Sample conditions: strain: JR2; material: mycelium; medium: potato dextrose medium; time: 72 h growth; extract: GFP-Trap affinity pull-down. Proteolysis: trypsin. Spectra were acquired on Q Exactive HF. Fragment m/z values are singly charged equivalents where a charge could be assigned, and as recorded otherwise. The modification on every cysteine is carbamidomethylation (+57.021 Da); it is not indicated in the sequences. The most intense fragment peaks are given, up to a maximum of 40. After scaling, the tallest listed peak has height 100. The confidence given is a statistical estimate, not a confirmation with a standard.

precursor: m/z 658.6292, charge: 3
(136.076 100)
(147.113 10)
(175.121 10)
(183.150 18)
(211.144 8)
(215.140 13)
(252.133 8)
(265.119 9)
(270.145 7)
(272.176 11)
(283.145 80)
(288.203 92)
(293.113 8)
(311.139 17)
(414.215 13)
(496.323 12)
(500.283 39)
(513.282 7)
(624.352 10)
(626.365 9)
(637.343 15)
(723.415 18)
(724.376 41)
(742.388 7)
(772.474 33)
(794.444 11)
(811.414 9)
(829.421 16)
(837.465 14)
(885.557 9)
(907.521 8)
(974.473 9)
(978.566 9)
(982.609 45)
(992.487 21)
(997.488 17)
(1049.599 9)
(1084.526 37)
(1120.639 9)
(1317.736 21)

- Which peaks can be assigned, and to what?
  175.121 = y1, 288.203 = y2, 500.283 = y4, 637.343 = y5, 724.376 = y6, 837.465 = y7, 997.488 = y8, 1084.526 = y9, 311.139 = b2, 283.145 = a2, 265.119 = int YE-CO, 293.113 = int YE, 136.076 = immonium Y

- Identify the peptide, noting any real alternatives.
  1) FYETDSFSCISHPDIR | secure, 99%